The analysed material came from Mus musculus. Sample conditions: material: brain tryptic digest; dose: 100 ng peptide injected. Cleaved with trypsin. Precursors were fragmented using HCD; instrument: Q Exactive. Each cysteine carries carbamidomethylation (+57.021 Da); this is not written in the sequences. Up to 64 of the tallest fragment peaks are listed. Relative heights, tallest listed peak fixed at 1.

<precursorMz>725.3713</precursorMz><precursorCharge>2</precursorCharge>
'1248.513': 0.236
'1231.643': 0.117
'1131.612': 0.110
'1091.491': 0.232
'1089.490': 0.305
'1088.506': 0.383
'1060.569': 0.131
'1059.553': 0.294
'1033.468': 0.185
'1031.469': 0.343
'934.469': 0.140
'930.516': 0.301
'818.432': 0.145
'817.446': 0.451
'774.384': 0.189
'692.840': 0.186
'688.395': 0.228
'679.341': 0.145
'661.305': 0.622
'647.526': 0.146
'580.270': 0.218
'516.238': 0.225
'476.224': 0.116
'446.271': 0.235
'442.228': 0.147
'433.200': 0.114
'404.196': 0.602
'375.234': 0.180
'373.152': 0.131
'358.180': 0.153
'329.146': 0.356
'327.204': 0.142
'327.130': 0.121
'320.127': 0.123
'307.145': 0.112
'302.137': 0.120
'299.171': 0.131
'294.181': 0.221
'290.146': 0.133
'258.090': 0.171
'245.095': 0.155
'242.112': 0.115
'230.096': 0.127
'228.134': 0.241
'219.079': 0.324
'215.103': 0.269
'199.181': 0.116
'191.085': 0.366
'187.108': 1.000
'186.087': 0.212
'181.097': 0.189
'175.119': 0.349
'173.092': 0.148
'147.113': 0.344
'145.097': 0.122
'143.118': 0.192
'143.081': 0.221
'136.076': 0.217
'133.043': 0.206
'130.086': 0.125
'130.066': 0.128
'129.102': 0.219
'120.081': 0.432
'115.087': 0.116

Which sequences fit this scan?
SMTAELEELASIR, 0.99

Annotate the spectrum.
y1: 175.119
a2: 191.085
b2: 219.079
b3: 320.127
b4-H2O: 373.152
y3: 375.234
y4: 446.271
y6: 688.395
y7: 817.446
y8: 930.516
y9: 1059.553
y11: 1231.643

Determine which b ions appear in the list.
b2 and b3.

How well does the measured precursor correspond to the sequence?
The calculated m/z is 725.3663, so the error is +6.9 ppm.

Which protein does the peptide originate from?
SH3 and multiple ankyrin repeat domains protein 3 (Shank3, Q4ACU6), residues 694 to 706.

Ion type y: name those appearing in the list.
y1, y3, y4, y6, y7, y8, y9 and y11.